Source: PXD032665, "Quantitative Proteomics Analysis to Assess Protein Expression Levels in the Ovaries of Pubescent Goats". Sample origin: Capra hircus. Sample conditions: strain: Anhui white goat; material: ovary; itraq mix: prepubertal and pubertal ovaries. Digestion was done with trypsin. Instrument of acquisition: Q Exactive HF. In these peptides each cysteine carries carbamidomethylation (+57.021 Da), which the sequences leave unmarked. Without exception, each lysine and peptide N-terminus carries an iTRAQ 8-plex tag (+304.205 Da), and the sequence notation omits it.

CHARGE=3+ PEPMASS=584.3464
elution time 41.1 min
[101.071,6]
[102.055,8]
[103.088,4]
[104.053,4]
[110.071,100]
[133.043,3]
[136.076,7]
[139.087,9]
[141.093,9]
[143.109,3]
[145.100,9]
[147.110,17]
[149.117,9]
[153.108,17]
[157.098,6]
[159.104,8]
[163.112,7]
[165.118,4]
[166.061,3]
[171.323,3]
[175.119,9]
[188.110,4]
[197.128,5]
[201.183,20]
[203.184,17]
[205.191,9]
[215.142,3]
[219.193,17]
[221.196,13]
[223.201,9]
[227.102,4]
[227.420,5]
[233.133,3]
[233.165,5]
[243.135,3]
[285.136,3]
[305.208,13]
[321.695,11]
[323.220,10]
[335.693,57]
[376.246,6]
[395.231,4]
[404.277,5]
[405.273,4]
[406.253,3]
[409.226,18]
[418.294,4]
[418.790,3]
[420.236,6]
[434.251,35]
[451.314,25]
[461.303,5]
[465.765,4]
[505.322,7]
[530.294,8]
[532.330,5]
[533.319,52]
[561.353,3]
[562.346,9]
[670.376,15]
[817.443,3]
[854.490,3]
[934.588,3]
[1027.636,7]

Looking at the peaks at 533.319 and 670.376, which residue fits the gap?
They sit 137.057 apart, and that matches histidine (H) (residue mass 137.059).

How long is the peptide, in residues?
Residues: 9.

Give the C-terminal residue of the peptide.
K = lysine.

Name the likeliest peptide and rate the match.
EVHFLELQK
Confidence in the match: 0.99

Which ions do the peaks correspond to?
101.071: imm(Q), 102.055: imm(E), 110.071: imm(H), 305.208: intact tag, 335.693: b3 2+, 406.253: a1, 409.226: b4 2+, 434.251: b1, 451.314: y1, 465.765: b5 2+, 505.322: a2, 533.319: b2, 562.346: y2-NH3, 670.376: b3, 817.443: b4, 934.588: y5

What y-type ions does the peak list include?
y1 and y5.

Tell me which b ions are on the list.
b1, b2, b3, b4 and b5.